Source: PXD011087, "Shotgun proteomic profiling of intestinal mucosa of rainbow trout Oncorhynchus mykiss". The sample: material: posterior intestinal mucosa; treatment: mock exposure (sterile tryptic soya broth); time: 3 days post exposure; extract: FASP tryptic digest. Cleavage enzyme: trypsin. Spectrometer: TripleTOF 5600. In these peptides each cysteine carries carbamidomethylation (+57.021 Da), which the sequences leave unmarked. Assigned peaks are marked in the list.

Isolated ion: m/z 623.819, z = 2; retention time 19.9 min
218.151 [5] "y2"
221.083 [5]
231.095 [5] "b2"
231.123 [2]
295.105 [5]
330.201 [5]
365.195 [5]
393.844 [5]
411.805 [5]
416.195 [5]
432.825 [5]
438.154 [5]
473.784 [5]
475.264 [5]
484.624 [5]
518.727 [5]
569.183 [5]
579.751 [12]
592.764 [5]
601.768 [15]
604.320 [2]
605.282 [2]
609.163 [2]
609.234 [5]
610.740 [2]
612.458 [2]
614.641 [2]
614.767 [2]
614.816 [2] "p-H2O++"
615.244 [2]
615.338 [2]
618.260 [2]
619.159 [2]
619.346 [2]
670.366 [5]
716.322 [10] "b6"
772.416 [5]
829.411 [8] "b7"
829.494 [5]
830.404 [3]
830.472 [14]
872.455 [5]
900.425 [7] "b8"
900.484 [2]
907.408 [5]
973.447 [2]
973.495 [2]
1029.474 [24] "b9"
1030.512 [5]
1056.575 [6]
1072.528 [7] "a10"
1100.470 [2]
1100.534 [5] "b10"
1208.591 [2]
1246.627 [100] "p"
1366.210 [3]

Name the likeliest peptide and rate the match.
TEERAELAEAK
ID confidence: secure

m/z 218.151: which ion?
m/z 218.151 = y2; the last 2 residues (AK), charge 1+.